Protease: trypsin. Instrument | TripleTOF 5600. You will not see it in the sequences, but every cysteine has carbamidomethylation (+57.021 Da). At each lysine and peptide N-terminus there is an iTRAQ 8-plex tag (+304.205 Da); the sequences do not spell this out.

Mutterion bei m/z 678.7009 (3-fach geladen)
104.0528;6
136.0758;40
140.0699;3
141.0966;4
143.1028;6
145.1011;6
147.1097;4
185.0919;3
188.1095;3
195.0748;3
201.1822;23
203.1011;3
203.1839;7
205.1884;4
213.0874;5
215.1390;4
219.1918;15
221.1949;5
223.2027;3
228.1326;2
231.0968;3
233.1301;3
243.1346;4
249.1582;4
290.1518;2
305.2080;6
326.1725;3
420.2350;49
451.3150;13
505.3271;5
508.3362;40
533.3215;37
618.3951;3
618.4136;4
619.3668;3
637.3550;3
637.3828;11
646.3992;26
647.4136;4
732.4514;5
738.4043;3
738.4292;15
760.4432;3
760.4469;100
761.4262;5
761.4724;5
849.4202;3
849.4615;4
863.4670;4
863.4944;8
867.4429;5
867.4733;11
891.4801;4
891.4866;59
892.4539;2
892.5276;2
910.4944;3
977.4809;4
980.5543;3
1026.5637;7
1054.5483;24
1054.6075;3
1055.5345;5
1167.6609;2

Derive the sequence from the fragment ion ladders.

The precursor m/z of 678.7009 at charge 3+ translates to a neutral mass of 2033.081 Da.

y-ion ladder, read starting at the C-terminus, from H2O plus a proton (19.018):
y1 451.3150: +432.2972 = K(+304.21)
y2 508.3362: +57.0212 = G
y3 637.3828: +129.0466 = E
y4 738.4292: +101.0464 = T
y5 867.4733: +129.0441 = E
y6 980.5543: +113.0810 = L/I
From the last y ion to the whole peptide (MH+): 1053.53 = a stretch that the mass alone does not identify

b series, read from the N-terminus, beginning at a proton (1.007):
b1 420.2350: +419.2277 = D with the terminal +304.21
b2 533.3215: +113.0865 = L/I
b3 646.3992: +113.0777 = L/I
b4 760.4469: +114.0477 = N
b5 891.4866: +131.0397 = M
b6 1054.5483: +163.0617 = Y

The peptide assignment is DLLNMYIETEGK, for which the calculated mass is 2033.096 Da. These steps cannot tell L from I.

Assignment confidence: 0.99
Fragment ions: 104.0528 [imm(M)]; 136.0758 [imm(Y)]; 203.1011 [internal ET-CO]; 213.0874 [internal ET-H2O]; 215.1390 [internal IE-CO]; 228.1326 [internal LN]; 231.0968 [internal ET]; 243.1346 [internal IE]; 420.2350 [b1]; 451.3150 [y1]; 505.3271 [a2]; 508.3362 [y2]; 533.3215 [b2]; 618.4136 [a3]; 619.3668 [y3-H2O]; 637.3828 [y3]; 646.3992 [b3]; 732.4514 [a4]; 738.4292 [y4]; 760.4469 [b4]; 849.4615 [y5-H2O]; 863.4944 [a5]; 867.4733 [y5]; 891.4866 [b5]; 980.5543 [y6]; 1054.5483 [b6]